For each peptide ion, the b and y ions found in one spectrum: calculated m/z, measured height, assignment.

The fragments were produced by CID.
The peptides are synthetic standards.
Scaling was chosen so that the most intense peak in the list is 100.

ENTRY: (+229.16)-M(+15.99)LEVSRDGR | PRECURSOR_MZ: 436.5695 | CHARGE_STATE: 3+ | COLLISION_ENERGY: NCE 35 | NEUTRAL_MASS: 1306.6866
mz	height	assignment
232.140	53.9	y2
345.188	46.1	y6++
409.709	7.7	y7++
538.784	100.0	b7++
619.332	7.7	b3
END

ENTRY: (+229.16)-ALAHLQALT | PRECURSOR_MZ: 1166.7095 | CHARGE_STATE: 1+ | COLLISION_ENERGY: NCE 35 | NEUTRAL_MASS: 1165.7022
mz	height	assignment
414.291	5.0	b2
485.328	11.0	b3
622.387	22.0	b4
682.388	4.0	y6
735.471	29.0	b5
753.425	2.0	y7
863.530	39.0	b6
866.509	3.0	y8
934.567	60.0	b7
1047.651	100.0	b8
END

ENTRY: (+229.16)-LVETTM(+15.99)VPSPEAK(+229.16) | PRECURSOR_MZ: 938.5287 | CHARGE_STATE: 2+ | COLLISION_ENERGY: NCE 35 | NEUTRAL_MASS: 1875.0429
mz	height	assignment
343.254	6.0	b1
376.276	6.0	y1
442.323	8.0	b2
447.313	12.0	y2
571.365	14.0	b3
672.413	9.0	b4
673.408	19.0	y4
760.440	4.0	y5
773.461	10.0	b5
857.493	100.0	y6
920.496	16.0	b6
956.561	20.0	y7
1019.564	49.0	b7
1103.597	5.0	y8
1203.649	6.0	b9
1204.645	7.0	y9
1305.692	8.0	y10
1429.745	5.0	b11
1434.735	6.0	y11
1500.782	3.0	b12
1533.803	4.0	y12
END

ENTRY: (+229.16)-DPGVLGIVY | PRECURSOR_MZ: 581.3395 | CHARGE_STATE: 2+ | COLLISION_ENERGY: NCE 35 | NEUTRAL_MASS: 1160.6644
mz	height	assignment
281.150	47.8	y2
451.255	4.3	y4
564.339	13.0	y5
598.340	13.0	b4
711.424	8.7	b5
768.445	21.7	b6
881.529	100.0	b7
END